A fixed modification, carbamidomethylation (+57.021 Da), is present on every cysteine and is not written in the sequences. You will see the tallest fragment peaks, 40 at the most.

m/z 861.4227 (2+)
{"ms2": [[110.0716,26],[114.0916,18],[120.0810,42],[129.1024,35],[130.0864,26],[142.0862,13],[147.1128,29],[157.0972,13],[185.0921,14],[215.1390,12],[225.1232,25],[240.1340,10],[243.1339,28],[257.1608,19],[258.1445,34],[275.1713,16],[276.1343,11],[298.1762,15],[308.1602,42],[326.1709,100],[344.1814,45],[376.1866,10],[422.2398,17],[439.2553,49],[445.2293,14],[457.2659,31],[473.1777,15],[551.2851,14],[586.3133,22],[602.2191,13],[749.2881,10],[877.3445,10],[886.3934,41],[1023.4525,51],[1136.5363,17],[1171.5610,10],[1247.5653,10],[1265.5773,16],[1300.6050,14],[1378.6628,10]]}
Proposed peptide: [+42.0106]-VTTLELHGYDEFQK (confidence 0.99)
PTMs: acetylation on the N-terminus | Elemental formula: C78H116N18O26 | Theoretical neutral mass: 1720.8308 Da | Precursor error: +0.0 ppm | Intensity explained: 86% | Cleavages seen: 11 of 13 | From protein: Thioredoxin domain-containing protein 17 (LOC118266698, A0A2H1VFA7) | Observed mass: 1720.831 Da
Fragment assignments: {"110.0716": "Imm-H", "114.0916": "a1", "120.0810": "Imm-F", "129.1024": "y1-H2O", "130.0864": "y1-NH3", "142.0862": "b1", "147.1128": "y1", "215.1390": "a2", "225.1232": "b2-H2O", "243.1339": "b2", "257.1608": "y2-H2O", "258.1445": "y2-NH3", "275.1713": "y2", "276.1343": "int(FQ)", "326.1709": "b3-H2O", "344.1814": "b3", "422.2398": "y3", "439.2553": "b4-H2O", "445.2293": "int(TTLE)", "457.2659": "b4", "473.1777": "int(HGYD)", "551.2851": "y4", "586.3133": "b5", "886.3934": "y7", "1023.4525": "y8", "1136.5363": "y9", "1171.5610": "b10", "1247.5653": "y10-H2O", "1265.5773": "y10", "1300.6050": "b11", "1378.6628": "y11"}

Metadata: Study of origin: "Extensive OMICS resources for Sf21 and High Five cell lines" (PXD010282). The study's record names Spodoptera frugiperda and Trichoplusia ni. Conditions of this sample: strain: Sf21; material: cells; extract: tryptic peptides, high pH reversed-phase prefractionated; method: MaxQuant Andromeda peak list, HCD FTMS. The proteins had been digested by trypsin. Peaks come from MaxQuant's processed lists, in which most multiply charged fragments are given as 1+.